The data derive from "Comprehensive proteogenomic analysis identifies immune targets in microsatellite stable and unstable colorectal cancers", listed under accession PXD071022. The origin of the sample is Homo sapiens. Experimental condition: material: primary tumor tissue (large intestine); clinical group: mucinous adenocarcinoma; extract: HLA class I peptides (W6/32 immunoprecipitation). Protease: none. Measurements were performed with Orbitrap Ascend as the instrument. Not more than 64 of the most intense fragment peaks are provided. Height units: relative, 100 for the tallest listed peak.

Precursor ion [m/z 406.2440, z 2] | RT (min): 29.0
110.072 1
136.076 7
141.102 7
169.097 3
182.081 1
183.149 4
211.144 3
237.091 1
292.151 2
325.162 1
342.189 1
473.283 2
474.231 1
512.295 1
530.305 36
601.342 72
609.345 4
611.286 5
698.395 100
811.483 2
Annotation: 473.283 [y5], 530.305 [y6], 601.342 [y7], 698.395 [y8], 211.144 [b2], 183.149 [a2], 811.483 [parent], 141.102 [internal PA-CO], 169.097 [internal PA], 342.189 [internal AGGR]
Suggested sequence: LPAGGRVAA (confidence 99%)
Mods: none | Formula: C35H62N12O10 | Intensity explained: 90% | Cleavages seen: 4 of 8 | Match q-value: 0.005 | Organism: Homo sapiens | Measured neutral mass: 810.473 Da | Stretches of unproven order: G5-A9